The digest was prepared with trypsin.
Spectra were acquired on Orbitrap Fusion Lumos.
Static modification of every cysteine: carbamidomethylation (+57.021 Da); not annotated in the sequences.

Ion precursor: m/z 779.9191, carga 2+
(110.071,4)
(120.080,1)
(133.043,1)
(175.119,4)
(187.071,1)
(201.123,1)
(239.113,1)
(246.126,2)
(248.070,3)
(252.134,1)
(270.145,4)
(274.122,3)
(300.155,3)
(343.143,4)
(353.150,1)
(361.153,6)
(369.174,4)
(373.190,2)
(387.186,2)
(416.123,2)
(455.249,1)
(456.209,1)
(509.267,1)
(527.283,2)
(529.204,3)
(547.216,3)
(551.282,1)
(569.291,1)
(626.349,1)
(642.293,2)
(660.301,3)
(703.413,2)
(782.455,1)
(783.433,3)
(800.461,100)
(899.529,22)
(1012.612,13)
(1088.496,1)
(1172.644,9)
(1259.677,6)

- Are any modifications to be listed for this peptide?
  Negative.

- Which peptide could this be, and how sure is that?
  ADLSCLVPATSVAVR
Confidence: confident
Could also be: -

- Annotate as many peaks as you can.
  C(cam) immonium (133.043), y1 (175.119), b2 (187.071), LS internal (201.123), CL-CO internal (246.126), SC internal (248.070), PAT-H2O internal (252.134), PAT internal (270.145), CL internal (274.122), b3 (300.155), LSC-H2O internal (343.143), LSC internal (361.153), b4-H2O (369.174), CLV internal (373.190), b4 (387.186), PATSVA internal (527.283), b5-H2O (529.204), b5 (547.216), b6-H2O (642.293), b6 (660.301), y7 (703.413), y8-H2O (782.455), y8-NH3 (783.433), y8 (800.461), y9 (899.529), y10 (1012.612), y11 (1172.644), y12 (1259.677)

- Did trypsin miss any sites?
  No, none.

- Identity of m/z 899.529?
  It is y9 at m/z 899.529: the last 9 residues (VPATSVAVR), charge 1+.